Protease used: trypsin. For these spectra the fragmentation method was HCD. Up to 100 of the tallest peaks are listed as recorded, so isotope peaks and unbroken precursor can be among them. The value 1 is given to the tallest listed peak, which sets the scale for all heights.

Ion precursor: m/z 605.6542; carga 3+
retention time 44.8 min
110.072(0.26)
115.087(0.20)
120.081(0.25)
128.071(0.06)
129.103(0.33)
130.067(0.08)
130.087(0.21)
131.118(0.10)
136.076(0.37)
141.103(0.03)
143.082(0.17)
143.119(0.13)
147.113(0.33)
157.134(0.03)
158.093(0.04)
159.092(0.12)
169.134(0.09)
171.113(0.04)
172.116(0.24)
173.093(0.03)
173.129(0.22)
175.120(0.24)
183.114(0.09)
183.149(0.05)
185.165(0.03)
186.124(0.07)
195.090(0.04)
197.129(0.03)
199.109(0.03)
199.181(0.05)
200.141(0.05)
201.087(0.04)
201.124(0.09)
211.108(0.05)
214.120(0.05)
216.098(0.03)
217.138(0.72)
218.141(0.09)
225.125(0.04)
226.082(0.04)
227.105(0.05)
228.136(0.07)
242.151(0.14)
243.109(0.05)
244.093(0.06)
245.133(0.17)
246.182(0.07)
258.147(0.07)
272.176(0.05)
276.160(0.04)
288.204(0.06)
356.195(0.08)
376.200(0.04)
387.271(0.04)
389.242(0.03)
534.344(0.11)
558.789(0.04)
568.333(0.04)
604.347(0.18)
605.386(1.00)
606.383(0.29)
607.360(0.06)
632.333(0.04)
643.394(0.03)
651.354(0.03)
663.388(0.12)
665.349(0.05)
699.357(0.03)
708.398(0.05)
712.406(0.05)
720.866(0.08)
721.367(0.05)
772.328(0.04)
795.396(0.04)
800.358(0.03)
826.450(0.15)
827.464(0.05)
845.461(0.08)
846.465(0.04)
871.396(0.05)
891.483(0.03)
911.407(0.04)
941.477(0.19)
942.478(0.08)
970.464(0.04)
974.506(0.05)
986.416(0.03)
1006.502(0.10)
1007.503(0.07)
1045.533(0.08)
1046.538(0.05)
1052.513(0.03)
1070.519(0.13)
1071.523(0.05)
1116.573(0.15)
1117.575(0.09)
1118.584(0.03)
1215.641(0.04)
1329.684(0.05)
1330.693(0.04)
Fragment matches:
147.11  y1
246.18  y2
173.13  y3++
708.40  y6
845.46  y7
974.51  y8
1045.53  y9
1116.57  y10
558.79  y10++
1215.64  y11
1329.68  y12
665.35  y12++
245.13  b2
129.10  y1-H2O
130.09  y1-NH3
720.87  y13-NH3++
217.14  a2
242.15  int VAA
356.20  int LQN
110.07  imm H
120.08  imm F
218.14  a2 isotope
721.37  y13-NH3++ isotope
846.47  y7 isotope
1046.54  y9 isotope
1117.58  y10 isotope
1118.58  y10 2nd isotope
1330.69  y12 isotope
Suggested sequence: MILQNVAAEHSFEVVK
Confidence in the match: 0.99
Modified residues: none
Formula: C81H131N21O24S
Intensity explained: 37%
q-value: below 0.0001
Precursor neutral mass: 1813.941 Da
Order taken from the database: M1-I2, L3-Q4, S11-E13